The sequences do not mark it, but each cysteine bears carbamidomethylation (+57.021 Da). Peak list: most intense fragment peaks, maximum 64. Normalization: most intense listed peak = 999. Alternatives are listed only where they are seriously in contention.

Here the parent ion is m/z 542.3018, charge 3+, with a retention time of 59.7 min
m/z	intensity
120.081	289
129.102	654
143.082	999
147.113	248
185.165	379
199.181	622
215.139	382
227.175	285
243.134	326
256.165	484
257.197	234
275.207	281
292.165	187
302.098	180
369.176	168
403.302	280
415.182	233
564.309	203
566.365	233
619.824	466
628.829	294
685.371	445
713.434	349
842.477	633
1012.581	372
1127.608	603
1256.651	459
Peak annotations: 147.113 = y1, 275.207 = y2, 403.302 = y3, 566.365 = y4, 713.434 = y5, 842.477 = y6, 1012.581 = y8, 1127.608 = y9, 564.309 = y9²⁺, 1256.651 = y10, 628.829 = y10²⁺, 685.371 = y11²⁺, 143.082 = b1, 256.165 = b2, 129.102 = y1-H2O, 257.197 = y2-H2O, 619.824 = y10-H2O²⁺, 199.181 = LL-CO internal, 215.139 = LE-CO internal, 227.175 = LL internal, 243.134 = LE internal, 292.165 = YK internal, 302.098 = EDG internal, 415.182 = LEDG internal, 120.081 = imm. F
First choice: [Carbamyl]-VLLEDGIEFYKKK
Confidence in the match: 0.99
PTMs: carbamylation on the N-terminus; Molecular formula: C76H121N17O22; Intensity explained: 95%; Bonds covered: 11 of 12; Protein: Pleckstrin (PLEK, P08567); Species: Homo sapiens; Measured neutral mass: 1623.884 Da; Residues whose order the peaks leave open: G6-I7

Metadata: Taxon: Homo sapiens. Sample conditions: clinical group: histologically normal; time: adult; material: natural killer cells; extract: basic reversed-phase peptide fractionation; method: basic reversed-phase fractionation, LTQ Orbitrap Elite; fraction: 01. Fragmentation was done with HCD.